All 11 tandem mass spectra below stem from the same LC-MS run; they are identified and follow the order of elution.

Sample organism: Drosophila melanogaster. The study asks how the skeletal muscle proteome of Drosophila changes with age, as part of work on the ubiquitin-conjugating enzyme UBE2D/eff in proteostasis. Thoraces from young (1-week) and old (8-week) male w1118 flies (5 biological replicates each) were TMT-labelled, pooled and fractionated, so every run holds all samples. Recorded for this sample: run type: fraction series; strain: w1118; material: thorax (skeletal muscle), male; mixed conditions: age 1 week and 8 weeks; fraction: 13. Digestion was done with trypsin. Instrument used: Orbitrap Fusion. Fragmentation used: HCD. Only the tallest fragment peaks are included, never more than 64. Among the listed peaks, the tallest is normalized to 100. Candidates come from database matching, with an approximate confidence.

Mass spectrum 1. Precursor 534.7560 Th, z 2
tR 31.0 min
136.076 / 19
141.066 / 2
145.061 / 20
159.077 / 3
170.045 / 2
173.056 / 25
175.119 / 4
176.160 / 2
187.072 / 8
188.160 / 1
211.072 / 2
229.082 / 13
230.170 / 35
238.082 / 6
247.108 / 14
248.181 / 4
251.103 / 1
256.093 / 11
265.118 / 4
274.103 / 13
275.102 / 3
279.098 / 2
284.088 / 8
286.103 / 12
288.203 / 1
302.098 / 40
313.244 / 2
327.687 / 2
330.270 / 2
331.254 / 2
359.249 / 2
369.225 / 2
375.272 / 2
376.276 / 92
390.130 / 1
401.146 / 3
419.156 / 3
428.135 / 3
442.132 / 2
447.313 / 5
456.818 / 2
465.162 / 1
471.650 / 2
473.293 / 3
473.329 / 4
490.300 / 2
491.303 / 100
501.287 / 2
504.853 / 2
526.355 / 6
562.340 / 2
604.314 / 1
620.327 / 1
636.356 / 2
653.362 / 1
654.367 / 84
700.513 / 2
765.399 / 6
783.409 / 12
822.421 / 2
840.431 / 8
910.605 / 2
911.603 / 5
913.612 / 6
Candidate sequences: {"[+42.0106]-ADGEYDK[+229.1629]": "confident"}
Fragment matches: 136.076 imm(Y) | 145.061 internal DG-CO | 159.077 internal GE-CO | 173.056 internal DG | 187.072 internal GE | 211.072 b(2)-H2O | 229.082 b(2) | 230.170 whole tag | 251.103 internal YD-CO | 279.098 internal YD | 284.088 internal DGE-H2O | 286.103 b(3) | 302.098 internal DGE | 359.249 y(1)-NH3 | 376.276 y(1) | 465.162 internal DGEY | 473.293 y(2)-H2O | 491.303 y(2) | 636.356 y(3)-H2O | 654.367 y(3) | 765.399 y(4)-H2O | 783.409 y(4) | 822.421 y(5)-H2O | 840.431 y(5)

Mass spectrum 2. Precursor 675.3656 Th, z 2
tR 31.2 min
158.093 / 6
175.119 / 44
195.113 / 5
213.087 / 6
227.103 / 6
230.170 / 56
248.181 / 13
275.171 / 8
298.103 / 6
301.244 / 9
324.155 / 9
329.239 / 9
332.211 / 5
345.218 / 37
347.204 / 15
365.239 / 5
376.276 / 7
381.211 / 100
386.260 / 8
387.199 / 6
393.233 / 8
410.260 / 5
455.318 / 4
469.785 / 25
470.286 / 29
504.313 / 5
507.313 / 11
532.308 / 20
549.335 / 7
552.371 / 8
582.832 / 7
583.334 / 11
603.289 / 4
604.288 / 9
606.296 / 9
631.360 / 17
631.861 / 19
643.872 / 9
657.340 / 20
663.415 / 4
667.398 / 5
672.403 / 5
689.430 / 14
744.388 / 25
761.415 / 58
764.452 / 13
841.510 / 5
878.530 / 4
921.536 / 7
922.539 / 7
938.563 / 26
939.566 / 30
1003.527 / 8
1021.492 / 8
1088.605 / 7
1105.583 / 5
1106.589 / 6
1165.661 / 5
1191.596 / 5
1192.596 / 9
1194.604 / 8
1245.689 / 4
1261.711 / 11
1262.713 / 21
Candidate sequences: {"[+229.1629]-VTNSISGDATR": "fairly confident"}
Fragment matches: 158.093 y(1)-NH3 | 175.119 y(1) | 230.170 whole tag | 301.244 a(1) | 329.239 b(1) | 347.204 y(3) | 631.360 b(4) | 1003.527 b(8) | 1021.492 y(10)
Likely co-fragmented peptide: [+229.1629]-YRPDPPEPPK[+229.1629]PDR (3+, m/z 674.71): 387.199 y(3) | 549.335 b(2) | 761.415 b(4) | 841.510 y(5) | 938.563 y(6) | 1261.711 y(9)

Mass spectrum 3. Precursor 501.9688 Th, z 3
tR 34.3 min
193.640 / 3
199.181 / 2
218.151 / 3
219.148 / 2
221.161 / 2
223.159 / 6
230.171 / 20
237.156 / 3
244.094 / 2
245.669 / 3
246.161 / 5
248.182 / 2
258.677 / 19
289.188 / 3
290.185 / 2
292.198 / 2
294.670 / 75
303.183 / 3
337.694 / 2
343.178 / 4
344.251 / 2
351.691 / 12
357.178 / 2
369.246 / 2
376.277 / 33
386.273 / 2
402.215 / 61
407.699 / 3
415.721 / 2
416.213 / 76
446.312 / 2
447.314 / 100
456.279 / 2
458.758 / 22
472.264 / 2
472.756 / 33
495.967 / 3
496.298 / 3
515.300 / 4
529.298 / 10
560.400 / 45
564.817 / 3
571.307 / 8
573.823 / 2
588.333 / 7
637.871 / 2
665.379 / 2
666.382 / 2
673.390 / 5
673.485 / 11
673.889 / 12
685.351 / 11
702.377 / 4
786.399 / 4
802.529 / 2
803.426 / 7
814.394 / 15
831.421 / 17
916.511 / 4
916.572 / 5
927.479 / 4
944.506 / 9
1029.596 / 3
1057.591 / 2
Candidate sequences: {"[+229.1629]-RSDNELIAK[+229.1629]": "confident"}
Fragment matches: 193.640 b(1)²⁺ | 230.171 whole tag | 237.156 b(2)²⁺ | 244.094 internal NE | 294.670 b(3)²⁺ | 343.178 b(4)-NH3²⁺ | 351.691 b(4)²⁺ | 357.178 internal NEL | 376.277 y(1) | 386.273 b(1) | 407.699 b(5)-NH3²⁺ | 416.213 b(5)²⁺ | 447.314 y(2) | 456.279 b(2)-NH3 | 472.756 b(6)²⁺ | 495.967 precursor-H2O³⁺ | 496.298 precursor-NH3³⁺ | 529.298 b(7)²⁺ | 560.400 y(3) | 564.817 b(8)²⁺ | 571.307 b(3)-NH3 | 588.333 b(3) | 673.485 y(4) | 685.351 b(4)-NH3 | 702.377 b(4) | 802.529 y(5) | 803.426 a(5) | 814.394 b(5)-NH3 | 831.421 b(5) | 916.511 a(6) | 916.572 y(6) | 927.479 b(6)-NH3 | 944.506 b(6) | 1029.596 a(7) | 1057.591 b(7)

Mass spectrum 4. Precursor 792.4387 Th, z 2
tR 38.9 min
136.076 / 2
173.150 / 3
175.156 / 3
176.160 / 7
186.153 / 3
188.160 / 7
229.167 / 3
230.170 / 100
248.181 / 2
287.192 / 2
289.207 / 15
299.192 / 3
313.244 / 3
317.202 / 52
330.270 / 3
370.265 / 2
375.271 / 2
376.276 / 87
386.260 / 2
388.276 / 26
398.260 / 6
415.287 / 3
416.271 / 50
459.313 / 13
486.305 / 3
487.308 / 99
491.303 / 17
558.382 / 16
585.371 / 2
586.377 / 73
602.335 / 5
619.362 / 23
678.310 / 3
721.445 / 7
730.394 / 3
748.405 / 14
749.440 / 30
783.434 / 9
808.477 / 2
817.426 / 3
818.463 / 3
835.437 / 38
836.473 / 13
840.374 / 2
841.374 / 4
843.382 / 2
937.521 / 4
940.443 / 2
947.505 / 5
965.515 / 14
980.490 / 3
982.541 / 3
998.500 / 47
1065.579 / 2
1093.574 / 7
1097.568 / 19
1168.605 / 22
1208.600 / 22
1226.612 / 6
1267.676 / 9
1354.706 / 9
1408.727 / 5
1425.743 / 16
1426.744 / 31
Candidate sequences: {"[+229.1629]-SVAVYSEQDK[+229.1629]": "confident"}
Fragment matches: 136.076 imm(Y) | 230.170 whole tag | 289.207 a(1) | 317.202 b(1) | 376.276 y(1) | 388.276 a(2) | 398.260 b(2)-H2O | 416.271 b(2) | 459.313 a(3) | 487.308 b(3) | 491.303 y(2) | 558.382 a(4) | 586.377 b(4) | 602.335 y(3)-NH3 | 619.362 y(3) | 721.445 a(5) | 730.394 y(4)-H2O | 748.405 y(4) | 749.440 b(5) | 783.434 precursor-H2O²⁺ | 808.477 a(6) | 817.426 y(5)-H2O | 818.463 b(6)-H2O | 835.437 y(5) | 836.473 b(6) | 937.521 a(7) | 947.505 b(7)-H2O | 965.515 b(7) | 980.490 y(6)-H2O | 998.500 y(6) | 1065.579 a(8) | 1093.574 b(8) | 1097.568 y(7) | 1168.605 y(8) | 1208.600 b(9) | 1267.676 y(9)

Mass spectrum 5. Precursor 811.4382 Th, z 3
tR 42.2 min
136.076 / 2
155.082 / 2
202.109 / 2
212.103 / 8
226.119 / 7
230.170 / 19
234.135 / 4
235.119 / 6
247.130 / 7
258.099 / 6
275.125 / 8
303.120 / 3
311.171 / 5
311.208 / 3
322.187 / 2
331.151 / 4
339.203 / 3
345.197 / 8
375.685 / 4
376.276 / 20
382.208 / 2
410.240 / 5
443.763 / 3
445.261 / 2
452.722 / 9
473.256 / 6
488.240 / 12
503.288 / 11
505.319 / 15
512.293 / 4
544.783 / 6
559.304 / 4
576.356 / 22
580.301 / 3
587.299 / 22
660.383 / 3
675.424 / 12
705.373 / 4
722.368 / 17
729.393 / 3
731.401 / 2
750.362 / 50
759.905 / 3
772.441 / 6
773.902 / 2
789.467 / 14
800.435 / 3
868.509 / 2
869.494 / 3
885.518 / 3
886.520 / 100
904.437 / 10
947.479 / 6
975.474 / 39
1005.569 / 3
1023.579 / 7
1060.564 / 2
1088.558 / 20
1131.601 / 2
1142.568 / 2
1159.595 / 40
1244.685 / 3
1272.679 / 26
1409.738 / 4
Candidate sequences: {"[+229.1629]-DQNYPGAIAIHHPNVAEK[+229.1629]": "confident"}
Fragment matches: 136.076 imm(Y) | 155.082 internal PG | 212.103 internal PN | 226.119 internal PGA | 230.170 whole tag | 235.119 internal HP | 247.130 internal HH-CO | 275.125 internal HH | 311.171 internal PNV | 322.187 internal AIH | 339.203 internal PGAI | 345.197 b(1) | 376.276 y(1) | 382.208 internal PNVA | 410.240 internal PGAIA | 443.763 y(6)²⁺ | 445.261 a(2) | 473.256 b(2) | 503.288 y(7)-H2O²⁺ | 505.319 y(2) | 512.293 y(7)²⁺ | 559.304 a(3) | 576.356 y(3) | 587.299 b(3) | 675.424 y(4) | 705.373 b(11)²⁺ | 722.368 a(4) | 750.362 b(4) | 772.441 y(5)-NH3 | 773.902 b(12)²⁺ | 789.467 y(5) | 868.509 y(6)-H2O | 869.494 y(6)-NH3 | 886.520 y(6) | 904.437 b(6) | 947.479 a(7) | 975.474 b(7) | 1005.569 y(7)-H2O | 1023.579 y(7) | 1060.564 a(8) | 1088.558 b(8) | 1131.601 a(9) | 1142.568 b(9)-NH3 | 1159.595 b(9) | 1244.685 a(10) | 1272.679 b(10) | 1409.738 b(11)

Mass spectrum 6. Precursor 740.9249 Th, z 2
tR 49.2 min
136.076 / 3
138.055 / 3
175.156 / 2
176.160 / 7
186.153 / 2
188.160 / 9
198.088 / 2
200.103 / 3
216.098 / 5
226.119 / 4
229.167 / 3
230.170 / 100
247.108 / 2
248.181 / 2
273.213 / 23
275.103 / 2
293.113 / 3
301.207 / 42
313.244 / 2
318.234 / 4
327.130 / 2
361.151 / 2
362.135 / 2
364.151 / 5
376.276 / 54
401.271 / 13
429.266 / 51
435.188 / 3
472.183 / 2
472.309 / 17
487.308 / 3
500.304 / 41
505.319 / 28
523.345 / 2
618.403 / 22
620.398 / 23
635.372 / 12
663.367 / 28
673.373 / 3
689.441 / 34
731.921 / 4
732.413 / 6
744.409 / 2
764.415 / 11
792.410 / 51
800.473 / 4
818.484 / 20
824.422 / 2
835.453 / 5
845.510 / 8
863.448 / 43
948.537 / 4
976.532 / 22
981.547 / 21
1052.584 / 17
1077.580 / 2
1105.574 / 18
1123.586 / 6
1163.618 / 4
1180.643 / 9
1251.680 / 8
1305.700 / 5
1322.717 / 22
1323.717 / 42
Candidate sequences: {"[+229.1629]-AQAYEALEK[+229.1629]": "confident"}
Fragment matches: 136.076 imm(Y) | 200.103 internal QA | 230.170 whole tag | 273.213 a(1) | 275.103 internal YE-H2O | 293.113 internal YE | 301.207 b(1) | 364.151 internal AYE | 376.276 y(1) | 401.271 a(2) | 429.266 b(2) | 435.188 internal AYEA | 472.309 a(3) | 487.308 y(2)-H2O | 500.304 b(3) | 505.319 y(2) | 618.403 y(3) | 635.372 a(4) | 663.367 b(4) | 689.441 y(4) | 731.921 precursor-H2O²⁺ | 732.413 precursor-NH3²⁺ | 764.415 a(5) | 792.410 b(5) | 800.473 y(5)-H2O | 818.484 y(5) | 835.453 a(6) | 863.448 b(6) | 948.537 a(7) | 976.532 b(7) | 981.547 y(6) | 1052.584 y(7) | 1077.580 a(8) | 1105.574 b(8) | 1163.618 y(8)-NH3 | 1180.643 y(8)

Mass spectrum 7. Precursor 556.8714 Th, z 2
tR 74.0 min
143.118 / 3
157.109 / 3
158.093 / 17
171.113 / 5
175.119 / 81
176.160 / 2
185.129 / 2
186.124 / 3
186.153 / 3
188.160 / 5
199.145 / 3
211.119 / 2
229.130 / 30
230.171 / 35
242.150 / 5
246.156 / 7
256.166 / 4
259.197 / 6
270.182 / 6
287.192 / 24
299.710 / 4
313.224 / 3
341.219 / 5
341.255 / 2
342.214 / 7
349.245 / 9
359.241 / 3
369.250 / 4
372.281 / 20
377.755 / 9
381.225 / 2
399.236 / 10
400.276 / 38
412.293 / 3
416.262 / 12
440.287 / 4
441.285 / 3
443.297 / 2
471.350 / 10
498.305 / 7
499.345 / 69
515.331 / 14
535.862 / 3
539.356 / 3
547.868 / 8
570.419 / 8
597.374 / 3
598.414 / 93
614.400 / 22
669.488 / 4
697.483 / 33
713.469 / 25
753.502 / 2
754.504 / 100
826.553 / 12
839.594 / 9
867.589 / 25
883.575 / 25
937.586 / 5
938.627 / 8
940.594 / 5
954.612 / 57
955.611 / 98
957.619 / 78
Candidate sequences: {"[+229.1629]-GLVVVGLAR": "confident"}
Fragment matches: 143.118 internal GL-CO | 157.109 y(1)-H2O | 158.093 y(1)-NH3 | 171.113 internal GL | 175.119 y(1) | 185.129 internal LA | 199.145 internal VV | 229.130 y(2)-NH3 | 230.171 whole tag | 242.150 internal GLA | 246.156 y(2) | 256.166 internal VVG | 259.197 a(1) | 270.182 internal VGL | 287.192 b(1) | 341.219 internal VGLA | 342.214 y(3)-NH3 | 359.241 y(3) | 369.250 internal VVGL | 372.281 a(2) | 399.236 y(4)-NH3 | 400.276 b(2) | 416.262 y(4) | 471.350 a(3) | 498.305 y(5)-NH3 | 499.345 b(3) | 515.331 y(5) | 547.868 precursor-H2O²⁺ | 570.419 a(4) | 597.374 y(6)-NH3 | 598.414 b(4) | 614.400 y(6) | 669.488 a(5) | 697.483 b(5) | 713.469 y(7) | 754.504 b(6) | 826.553 y(8) | 839.594 a(7) | 867.589 b(7) | 938.627 b(8)

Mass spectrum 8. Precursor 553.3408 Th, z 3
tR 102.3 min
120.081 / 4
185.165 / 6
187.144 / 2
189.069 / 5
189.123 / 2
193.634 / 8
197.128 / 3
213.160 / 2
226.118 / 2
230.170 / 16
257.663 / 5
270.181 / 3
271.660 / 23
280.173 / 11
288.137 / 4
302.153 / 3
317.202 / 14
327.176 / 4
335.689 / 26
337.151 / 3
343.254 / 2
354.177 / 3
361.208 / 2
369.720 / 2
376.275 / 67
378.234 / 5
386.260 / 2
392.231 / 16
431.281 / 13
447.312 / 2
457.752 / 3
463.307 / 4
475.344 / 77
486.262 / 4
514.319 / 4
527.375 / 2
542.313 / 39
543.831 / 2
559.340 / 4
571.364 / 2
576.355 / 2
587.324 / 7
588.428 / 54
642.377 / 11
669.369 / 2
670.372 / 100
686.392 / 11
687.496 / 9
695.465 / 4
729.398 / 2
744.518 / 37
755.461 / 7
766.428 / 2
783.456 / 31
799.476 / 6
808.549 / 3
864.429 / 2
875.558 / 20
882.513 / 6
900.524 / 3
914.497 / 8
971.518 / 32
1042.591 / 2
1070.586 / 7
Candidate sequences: {"[+229.1629]-SPQQIMGVLVK[+229.1629]": "confident"}
Fragment matches: 185.165 internal VL-CO | 189.069 internal MG | 213.160 internal VL | 226.118 internal PQ | 230.170 whole tag | 270.181 internal GVL | 288.137 internal MGV | 302.153 internal IMG | 317.202 b(1) | 354.177 internal PQQ | 376.275 y(1) | 386.260 a(2) | 475.344 y(2) | 514.319 a(3) | 542.313 b(3) | 588.428 y(3) | 642.377 a(4) | 670.372 b(4) | 687.496 y(4) | 744.518 y(5) | 755.461 a(5) | 766.428 b(5)-NH3 | 783.456 b(5) | 875.558 y(6) | 914.497 b(6) | 971.518 b(7) | 1042.591 a(8) | 1070.586 b(8)

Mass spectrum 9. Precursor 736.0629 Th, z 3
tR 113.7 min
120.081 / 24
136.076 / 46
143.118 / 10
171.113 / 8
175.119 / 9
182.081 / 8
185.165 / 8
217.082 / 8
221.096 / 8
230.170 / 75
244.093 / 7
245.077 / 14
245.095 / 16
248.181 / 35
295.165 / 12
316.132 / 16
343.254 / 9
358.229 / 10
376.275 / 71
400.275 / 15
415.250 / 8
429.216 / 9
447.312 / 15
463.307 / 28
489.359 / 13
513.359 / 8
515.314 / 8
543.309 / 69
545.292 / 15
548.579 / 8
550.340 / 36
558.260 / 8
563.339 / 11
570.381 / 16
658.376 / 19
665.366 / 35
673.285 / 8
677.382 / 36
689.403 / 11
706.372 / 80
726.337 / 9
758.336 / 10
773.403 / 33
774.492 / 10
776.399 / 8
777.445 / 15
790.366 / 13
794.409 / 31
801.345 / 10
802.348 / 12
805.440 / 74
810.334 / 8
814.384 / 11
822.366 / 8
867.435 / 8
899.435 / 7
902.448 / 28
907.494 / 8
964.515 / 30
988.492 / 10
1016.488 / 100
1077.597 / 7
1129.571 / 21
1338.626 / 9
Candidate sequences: {"[+229.1629]-WEIDENILGLEDSSK[+229.1629]": "confident"}
Fragment matches: 230.170 whole tag | 376.275 y(1) | 463.307 y(2) | 545.292 b(2) | 550.340 y(3) | 658.376 b(3) | 665.366 y(4) | 773.403 b(4) | 776.399 y(5)-H2O | 794.409 y(5) | 902.448 b(5) | 907.494 y(6) | 964.515 y(7) | 988.492 a(6) | 1016.488 b(6) | 1077.597 y(8) | 1129.571 b(7)

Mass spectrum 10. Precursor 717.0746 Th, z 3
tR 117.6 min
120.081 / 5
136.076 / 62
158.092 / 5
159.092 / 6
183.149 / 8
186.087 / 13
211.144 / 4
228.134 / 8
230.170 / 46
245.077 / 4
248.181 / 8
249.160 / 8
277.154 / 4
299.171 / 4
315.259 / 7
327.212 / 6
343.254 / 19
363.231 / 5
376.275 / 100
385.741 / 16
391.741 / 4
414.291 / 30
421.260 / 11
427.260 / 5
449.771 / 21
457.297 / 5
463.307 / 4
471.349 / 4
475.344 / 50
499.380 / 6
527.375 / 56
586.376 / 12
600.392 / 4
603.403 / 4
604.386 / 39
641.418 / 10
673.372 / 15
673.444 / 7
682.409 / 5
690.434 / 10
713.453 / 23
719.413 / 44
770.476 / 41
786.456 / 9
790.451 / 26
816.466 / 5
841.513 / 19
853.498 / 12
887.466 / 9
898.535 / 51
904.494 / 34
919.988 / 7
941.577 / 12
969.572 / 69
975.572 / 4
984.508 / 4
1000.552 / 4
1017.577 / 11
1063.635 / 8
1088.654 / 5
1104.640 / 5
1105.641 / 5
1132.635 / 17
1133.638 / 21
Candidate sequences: {"[+229.1629]-LAIWGAGAYLNADEVK[+229.1629]": "confident"}
Fragment matches: 136.076 imm(Y) | 158.092 internal NA-CO | 159.092 imm(W) | 186.087 internal NA | 228.134 internal LN | 230.170 whole tag | 245.077 internal DE | 249.160 internal YL-CO | 277.154 internal YL | 299.171 internal LNA | 315.259 a(1) | 343.254 b(1) | 376.275 y(1) | 414.291 b(2) | 475.344 y(2) | 499.380 a(3) | 527.375 b(3) | 586.376 y(3)-H2O | 604.386 y(3) | 713.453 b(4) | 719.413 y(4) | 770.476 b(5) | 790.451 y(5) | 841.513 b(6) | 887.466 y(6)-NH3 | 898.535 b(7) | 904.494 y(6) | 941.577 a(8) | 969.572 b(8) | 1000.552 y(7)-NH3 | 1017.577 y(7) | 1104.640 a(9) | 1105.641 a(9) M+1 | 1132.635 b(9) | 1133.638 b(9) M+1

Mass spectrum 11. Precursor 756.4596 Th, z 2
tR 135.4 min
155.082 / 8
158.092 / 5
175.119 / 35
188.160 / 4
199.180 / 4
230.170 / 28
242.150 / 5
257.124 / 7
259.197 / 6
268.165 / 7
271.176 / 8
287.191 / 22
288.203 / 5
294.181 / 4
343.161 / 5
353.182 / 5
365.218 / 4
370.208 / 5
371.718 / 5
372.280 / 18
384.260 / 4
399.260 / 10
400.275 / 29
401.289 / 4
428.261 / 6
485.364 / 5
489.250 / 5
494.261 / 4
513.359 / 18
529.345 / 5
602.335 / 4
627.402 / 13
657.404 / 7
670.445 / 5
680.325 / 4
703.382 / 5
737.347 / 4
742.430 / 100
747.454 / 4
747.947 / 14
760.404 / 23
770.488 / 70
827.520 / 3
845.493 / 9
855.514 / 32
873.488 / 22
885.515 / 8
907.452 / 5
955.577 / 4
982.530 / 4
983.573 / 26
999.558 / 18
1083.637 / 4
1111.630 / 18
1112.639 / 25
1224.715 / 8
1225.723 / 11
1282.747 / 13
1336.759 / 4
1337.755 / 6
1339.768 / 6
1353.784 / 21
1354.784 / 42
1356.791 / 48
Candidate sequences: {"[+229.1629]-GLLNDIQQLLR": "confident"}
Fragment matches: 158.092 y(1)-NH3 | 175.119 y(1) | 230.170 whole tag | 242.150 internal IQ | 257.124 internal QQ | 259.197 a(1) | 271.176 y(2)-NH3 | 287.191 b(1) | 288.203 y(2) | 343.161 internal LND | 370.208 internal IQQ | 372.280 a(2) | 384.260 y(3)-NH3 | 400.275 b(2) | 401.289 y(3) | 485.364 a(3) | 513.359 b(3) | 529.345 y(4) | 627.402 b(4) | 657.404 y(5) | 742.430 b(5) | 747.454 precursor-H2O²⁺ | 747.947 precursor-NH3²⁺ | 770.488 y(6) | 827.520 a(6) | 855.514 b(6) | 885.515 y(7) | 955.577 a(7) | 982.530 y(8)-NH3 | 983.573 b(7) | 999.558 y(8) | 1083.637 a(8) | 1111.630 b(8) | 1112.639 y(9) | 1224.715 b(9) | 1225.723 y(10)